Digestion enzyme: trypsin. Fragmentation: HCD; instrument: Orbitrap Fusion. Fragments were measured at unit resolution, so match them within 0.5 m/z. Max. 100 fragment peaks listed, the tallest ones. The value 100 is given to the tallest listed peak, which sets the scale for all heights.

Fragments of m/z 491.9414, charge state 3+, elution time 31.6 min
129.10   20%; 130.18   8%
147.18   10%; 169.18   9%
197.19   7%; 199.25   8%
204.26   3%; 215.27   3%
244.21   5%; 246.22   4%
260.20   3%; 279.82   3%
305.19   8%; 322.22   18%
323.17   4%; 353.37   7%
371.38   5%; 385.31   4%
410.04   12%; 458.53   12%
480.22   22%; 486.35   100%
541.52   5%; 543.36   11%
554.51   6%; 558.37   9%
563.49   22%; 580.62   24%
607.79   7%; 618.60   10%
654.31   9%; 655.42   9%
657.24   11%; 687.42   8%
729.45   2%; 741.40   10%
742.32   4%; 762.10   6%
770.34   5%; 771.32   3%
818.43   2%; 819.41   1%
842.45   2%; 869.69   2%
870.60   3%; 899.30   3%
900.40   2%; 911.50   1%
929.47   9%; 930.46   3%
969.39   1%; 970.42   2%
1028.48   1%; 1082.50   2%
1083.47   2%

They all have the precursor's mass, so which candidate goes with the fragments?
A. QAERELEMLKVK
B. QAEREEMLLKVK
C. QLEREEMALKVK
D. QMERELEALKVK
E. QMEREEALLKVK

D: QMERELEALKVK. b and y ion matches: 4 for A, 3 for B, 9 for C, 11 for D and 7 for E.

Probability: 0.99
Ion assignments:
ion	m/z
y1-H2O+	129.10
y1+	147.18
y4++	244.21
y2+	246.22
b2+	260.20
y5++	279.82
b6-H2O++	385.31
b7++	458.53
precursor-H2O+++	486.35
y9++	543.36
y5+	558.37
y10++	607.79
b5-NH3+	657.24
y6+	687.42
b6-NH3+	770.34
b6-NH3+ 13C	771.32
b7-NH3+	899.30
b7-NH3+ 13C	900.40
y8+	929.47
y8+ 13C	930.46